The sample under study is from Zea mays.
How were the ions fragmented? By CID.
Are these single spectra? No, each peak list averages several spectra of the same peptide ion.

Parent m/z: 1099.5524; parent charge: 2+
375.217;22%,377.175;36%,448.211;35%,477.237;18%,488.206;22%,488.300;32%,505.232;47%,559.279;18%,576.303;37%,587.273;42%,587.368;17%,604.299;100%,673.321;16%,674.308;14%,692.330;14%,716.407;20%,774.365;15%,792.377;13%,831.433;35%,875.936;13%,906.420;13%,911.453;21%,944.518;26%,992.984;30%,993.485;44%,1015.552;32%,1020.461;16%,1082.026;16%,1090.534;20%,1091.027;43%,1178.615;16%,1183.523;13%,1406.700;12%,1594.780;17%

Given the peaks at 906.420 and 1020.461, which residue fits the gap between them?
The gap amounts to 114.041; the matching residue is asparagine (N) at residue mass 114.043.

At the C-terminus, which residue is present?
That is lysine (K).

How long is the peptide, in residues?
20 residues.

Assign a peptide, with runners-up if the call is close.
VNYAGVSTNNYALDEVLEVK
Match confidence: 99%

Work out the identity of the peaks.
375.217 -> y(3); 377.175 -> b(3); 448.211 -> b(4); 477.237 -> a(5); 488.206 -> b(5)-NH3; 488.300 -> y(4); 505.232 -> b(5); 576.303 -> a(6); 587.273 -> b(6)-NH3; 587.368 -> y(5); 604.299 -> b(6); 673.321 -> b(7)-H2O; 674.308 -> b(7)-NH3; 716.407 -> y(6); 774.365 -> b(8)-H2O; 792.377 -> b(8); 831.433 -> y(7); 875.936 -> y(16)^2; 906.420 -> b(9); 911.453 -> y(17)^2; 944.518 -> y(8); 992.984 -> y(18)^2; 993.485 -> y(18)^2 isotope; 1015.552 -> y(9); 1020.461 -> b(10); 1090.534 -> prec-H2O^2; 1091.027 -> prec-NH3^2; 1178.615 -> y(10); 1183.523 -> b(11); 1406.700 -> y(12); 1594.780 -> y(14)

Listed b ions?
b3, b4, b5, b6, b8, b9, b10 and b11.